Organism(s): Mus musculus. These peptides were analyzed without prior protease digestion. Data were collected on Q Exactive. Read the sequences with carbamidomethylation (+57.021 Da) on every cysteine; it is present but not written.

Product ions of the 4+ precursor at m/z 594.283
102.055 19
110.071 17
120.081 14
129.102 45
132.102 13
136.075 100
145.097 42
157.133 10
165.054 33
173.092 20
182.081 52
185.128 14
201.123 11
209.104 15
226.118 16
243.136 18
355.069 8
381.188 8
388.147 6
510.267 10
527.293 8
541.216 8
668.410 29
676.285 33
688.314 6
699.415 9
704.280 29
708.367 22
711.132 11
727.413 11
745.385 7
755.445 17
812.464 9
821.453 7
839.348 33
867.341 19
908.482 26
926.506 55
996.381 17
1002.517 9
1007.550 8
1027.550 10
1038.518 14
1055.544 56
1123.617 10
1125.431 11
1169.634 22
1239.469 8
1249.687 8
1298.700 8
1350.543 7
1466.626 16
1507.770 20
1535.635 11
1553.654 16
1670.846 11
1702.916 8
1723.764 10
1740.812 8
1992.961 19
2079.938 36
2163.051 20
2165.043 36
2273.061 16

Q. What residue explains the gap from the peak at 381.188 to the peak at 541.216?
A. Gap 160.028: cysteine (C) with carbamidomethylation, residue mass 160.031.

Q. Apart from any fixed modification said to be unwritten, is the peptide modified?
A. None.

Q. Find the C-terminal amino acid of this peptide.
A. Tyrosine (Y).

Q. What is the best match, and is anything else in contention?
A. TAAHCYYEENKVSLGKNNLY (0.99)

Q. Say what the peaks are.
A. 102.055 = imm(E), 110.071 = imm(H), 136.075 = imm(Y), 145.097 = a2, 173.092 = b2, 182.081 = y1, 201.123 = int(SL), 209.104 = int(AH), 226.118 = b3-H2O, 381.188 = b4, 541.216 = b5, 676.285 = a6, 704.280 = b6, 708.367 = y6, 745.385 = y13-H2O++, 821.453 = y7, 839.348 = a7, 867.341 = b7, 908.482 = y8, 996.381 = b8, 1007.550 = y9, 1125.431 = b9, 1239.469 = b10, 1249.687 = y11, 1350.543 = b11-NH3, 1466.626 = b12, 1507.770 = y13, 1553.654 = b13, 1670.846 = y14, 1723.764 = b15, 2079.938 = b18, 2273.061 = y19

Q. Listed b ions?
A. b2, b4, b5, b6, b7, b8, b9, b10, b12, b13, b15 and b18.

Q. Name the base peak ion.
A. m/z 136.075 is due to imm(Y), that is, the immonium ion of tyrosine.